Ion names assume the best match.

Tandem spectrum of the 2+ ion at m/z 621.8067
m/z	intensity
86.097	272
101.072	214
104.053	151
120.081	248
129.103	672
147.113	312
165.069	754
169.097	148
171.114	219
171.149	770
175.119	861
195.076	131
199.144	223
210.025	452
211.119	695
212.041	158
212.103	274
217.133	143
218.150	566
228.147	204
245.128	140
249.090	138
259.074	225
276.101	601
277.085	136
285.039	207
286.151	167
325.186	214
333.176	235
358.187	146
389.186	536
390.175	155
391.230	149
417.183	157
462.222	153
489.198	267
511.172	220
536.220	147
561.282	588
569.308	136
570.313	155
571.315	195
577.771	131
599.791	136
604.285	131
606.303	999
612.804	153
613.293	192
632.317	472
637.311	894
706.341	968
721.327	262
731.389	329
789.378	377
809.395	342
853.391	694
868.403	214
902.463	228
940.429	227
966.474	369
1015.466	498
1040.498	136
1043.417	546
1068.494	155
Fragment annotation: y1+ at 175.119; y5+ at 606.303; y6+ at 721.327; y7+ at 868.403; y8+ at 1015.466; b2+ at 228.147; b5+ at 637.311; b7+ at 809.395; b8+ at 940.429; b9+ at 1068.494; y2-NH3+ at 286.151; y9-NH3++ at 577.771; b2-NH3+ at 211.119; b3-NH3+ at 358.187; a9+ at 1040.498; precursor-H2O++ at 612.804; precursor-NH3++ at 613.293; imm Q at 101.072; imm M at 104.053; imm F at 120.081
Proposed sequence: ARFFDTAMQR
Est. probability: 99%
Alternative assignments: none
Monoisotopic mass: 1241.5975 Da; Mass error: +1.1 ppm; Share of listed intensity explained: 33%; Observed mass: 1241.599 Da
Another precursor seems to contribute: M(+15.99)QIM(+15.99)PFEDAK (2+, m/z 621.28): y1+ at 147.113; y2+ at 218.150; b2+ at 276.101; y3+ at 333.176; b3+ at 389.186; y4+ at 462.222; b4+ at 536.220; y6+ at 706.341

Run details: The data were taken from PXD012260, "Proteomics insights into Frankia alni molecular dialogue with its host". Sample: Frankia alni ACN14a. Conditions of this sample: strain: ACN14a. Proteolytic enzyme: trypsin. The peptides were measured on Q Exactive.